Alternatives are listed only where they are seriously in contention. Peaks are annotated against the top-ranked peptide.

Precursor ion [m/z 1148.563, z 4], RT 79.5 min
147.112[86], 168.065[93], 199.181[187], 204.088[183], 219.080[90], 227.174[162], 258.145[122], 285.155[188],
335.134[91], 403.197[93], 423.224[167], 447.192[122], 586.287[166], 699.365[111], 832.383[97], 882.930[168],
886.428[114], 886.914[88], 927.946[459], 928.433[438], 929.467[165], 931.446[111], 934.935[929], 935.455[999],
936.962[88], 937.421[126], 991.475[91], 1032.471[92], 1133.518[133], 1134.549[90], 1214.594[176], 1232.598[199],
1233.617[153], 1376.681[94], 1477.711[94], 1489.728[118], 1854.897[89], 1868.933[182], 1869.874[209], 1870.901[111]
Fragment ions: y1 = 147.11, y3 = 423.22, y4 = 586.29, y5 = 699.37, y7 = 929.47, y14 2+ = 886.43, y15 2+ = 934.94, y16 2+ = 991.48, b2 = 227.17, b8 = 931.45, b9 = 1032.47, b10 = 1133.52, b11 = 1232.60, b14 = 1489.73, b16 2+ = 882.93, y2-H2O = 258.15, b11-H2O = 1214.59, a2 = 199.18, int. M[Oxidation]A = 219.08, int. NGL = 285.16, int. YNG = 335.13, int. M[Oxidation]ALD = 447.19
Proposed sequence: LIMYSAHDTTVSGLQM[Oxidation]ALDVYNGLLPPYASC[Propionamide]HLTELYFEK (35%)

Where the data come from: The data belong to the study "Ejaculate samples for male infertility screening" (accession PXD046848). Origin (species): Homo sapiens. Sample details: material: whole ejaculate; clinical group: healthy normozoospermic fertile. The enzyme used for digestion was trypsin. MS used: Q Exactive HF.